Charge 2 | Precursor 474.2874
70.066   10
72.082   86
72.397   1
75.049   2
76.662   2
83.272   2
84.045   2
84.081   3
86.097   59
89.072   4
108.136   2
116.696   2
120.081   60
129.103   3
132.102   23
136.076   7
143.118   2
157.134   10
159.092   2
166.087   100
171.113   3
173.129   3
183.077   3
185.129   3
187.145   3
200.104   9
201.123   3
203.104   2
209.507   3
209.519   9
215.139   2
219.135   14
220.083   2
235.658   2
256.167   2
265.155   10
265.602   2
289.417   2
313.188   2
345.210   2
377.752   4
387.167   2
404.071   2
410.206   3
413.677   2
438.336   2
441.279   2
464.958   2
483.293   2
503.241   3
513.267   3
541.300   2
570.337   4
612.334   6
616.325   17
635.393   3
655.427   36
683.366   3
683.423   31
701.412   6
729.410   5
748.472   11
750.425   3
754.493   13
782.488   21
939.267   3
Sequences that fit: {"AQLRTLVF": 0.98}
PTMs: none
Formula: C44H74N12O11
Theoretical neutral mass: 946.5600 Da
Mass error: +0.3 ppm
Intensity explained: 70%
Bond coverage: 5 of 7
Precursor neutral mass: 946.560 Da
Residues the ladder does not order: A1-Q2, R4-T5
Fragment annotation: 166.087 -> y_1, 265.155 -> y_2, 635.393 -> y_5, 748.472 -> y_6, 200.104 -> b_2, 313.188 -> b_3, 570.337 -> b_5, 683.423 -> b_6, 782.488 -> b_7, 183.077 -> b_2-NH3, 655.427 -> a_6, 754.493 -> a_7, 187.145 -> internal TL-CO, 215.139 -> internal TL, 72.082 -> immonium V, 84.045 -> immonium Q-NH3, 86.097 -> immonium L/I, 120.081 -> immonium F

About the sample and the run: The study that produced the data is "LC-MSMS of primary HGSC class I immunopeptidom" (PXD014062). The sample comes from Homo sapiens. Protease treatment was omitted before the peptides were measured. Measured on Q Exactive HF.